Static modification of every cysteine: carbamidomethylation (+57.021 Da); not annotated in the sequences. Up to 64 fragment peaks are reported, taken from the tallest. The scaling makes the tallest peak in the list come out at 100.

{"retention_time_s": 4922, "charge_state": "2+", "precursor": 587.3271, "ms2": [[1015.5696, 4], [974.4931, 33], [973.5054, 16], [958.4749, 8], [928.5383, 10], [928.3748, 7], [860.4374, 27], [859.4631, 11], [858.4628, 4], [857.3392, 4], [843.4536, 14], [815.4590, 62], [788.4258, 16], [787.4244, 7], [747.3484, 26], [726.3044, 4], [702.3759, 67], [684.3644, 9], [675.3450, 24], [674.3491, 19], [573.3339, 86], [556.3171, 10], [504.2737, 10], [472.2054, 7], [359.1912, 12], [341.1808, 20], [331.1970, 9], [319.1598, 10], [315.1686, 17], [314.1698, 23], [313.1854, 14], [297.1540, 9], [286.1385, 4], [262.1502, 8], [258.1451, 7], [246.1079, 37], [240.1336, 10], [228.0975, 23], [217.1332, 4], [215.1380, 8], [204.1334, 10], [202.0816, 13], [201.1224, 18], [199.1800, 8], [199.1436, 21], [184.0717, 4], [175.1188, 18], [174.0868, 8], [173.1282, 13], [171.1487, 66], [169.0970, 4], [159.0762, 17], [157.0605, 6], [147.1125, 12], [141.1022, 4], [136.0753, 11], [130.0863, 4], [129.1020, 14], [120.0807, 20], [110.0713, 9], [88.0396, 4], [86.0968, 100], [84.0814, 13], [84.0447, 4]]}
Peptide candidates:
#1 TGSLIEPTISR | confident
Monoisotopic mass: 1172.6401 Da; Bonds covered: 7 of 10; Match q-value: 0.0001; From protein: Liprin-alpha-2 (Ppfia2, Q8BSS9); Residues: 536-546; Protein's organism: Mus musculus; Observed mass: 1172.640 Da; Order taken from the database: T1-G2, P7-I9
Matched peaks: 84.0447 -> imm. E-H2O, 86.0968 -> imm. L/I, 159.0762 -> b2, 173.1282 -> int(SL-CO), 175.1188 -> y1, 201.1224 -> int(SL), 215.1380 -> int(TI), 228.0975 -> b3-H2O, 240.1336 -> int(GSL-H2O), 246.1079 -> b3, 258.1451 -> int(GSL), 262.1502 -> y2, 331.1970 -> a4, 341.1808 -> b4-H2O, 359.1912 -> b4, 573.3339 -> y5, 684.3644 -> y6-H2O, 702.3759 -> y6, 815.4590 -> y7, 928.5383 -> y8, 1015.5696 -> y9

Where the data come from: Organism(s): Mus musculus. The enzyme used for digestion was trypsin. Mass spectrometer used: Q Exactive Plus.